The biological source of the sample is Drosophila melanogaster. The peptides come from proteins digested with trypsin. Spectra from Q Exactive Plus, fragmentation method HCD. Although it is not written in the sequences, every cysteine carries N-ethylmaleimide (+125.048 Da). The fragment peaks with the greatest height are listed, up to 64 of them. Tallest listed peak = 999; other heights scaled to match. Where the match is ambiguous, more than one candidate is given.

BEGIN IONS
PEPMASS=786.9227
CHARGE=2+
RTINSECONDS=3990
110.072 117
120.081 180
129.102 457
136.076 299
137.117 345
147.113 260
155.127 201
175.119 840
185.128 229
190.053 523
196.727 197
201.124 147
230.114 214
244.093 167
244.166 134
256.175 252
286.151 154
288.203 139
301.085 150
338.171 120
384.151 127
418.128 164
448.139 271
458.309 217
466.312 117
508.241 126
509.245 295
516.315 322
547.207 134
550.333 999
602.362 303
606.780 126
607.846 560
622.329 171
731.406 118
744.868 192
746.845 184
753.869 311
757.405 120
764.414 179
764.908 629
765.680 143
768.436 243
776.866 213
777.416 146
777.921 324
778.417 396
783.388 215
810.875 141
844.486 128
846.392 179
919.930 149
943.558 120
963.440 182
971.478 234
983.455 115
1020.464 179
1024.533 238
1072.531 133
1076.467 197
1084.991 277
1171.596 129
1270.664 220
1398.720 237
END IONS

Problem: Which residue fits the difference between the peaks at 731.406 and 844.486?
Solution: Observed difference: 113.080. Matching residue: leucine or isoleucine (L/I). Residue mass: 113.084.

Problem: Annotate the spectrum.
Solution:
| m/z | ion |
|---|---|
| 175.119 | y1+ +R |
| 602.362 | y5+ |
| 731.406 | y6+ +E |
| 844.486 | y7+ +I |
| 943.558 | y8+ +V |
| 550.333 | y9++ +R |
| 607.846 | y10++ +D |
| 230.114 | b2+ +TQ |
| 971.478 | b8+ |
| 1072.531 | b9+ +T |
| 1171.596 | b10+ +V |
| 1270.664 | b11+ +V |
| 1398.720 | b12+ +Q |
| 286.151 | y2-NH3+ |
| 777.921 | precursor-H2O++ |
| 778.417 | precursor-H2O++ 13C |

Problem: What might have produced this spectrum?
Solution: {"TQEDRVIETVVQR": "99%"}

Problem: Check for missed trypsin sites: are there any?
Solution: 1 missed, following R5.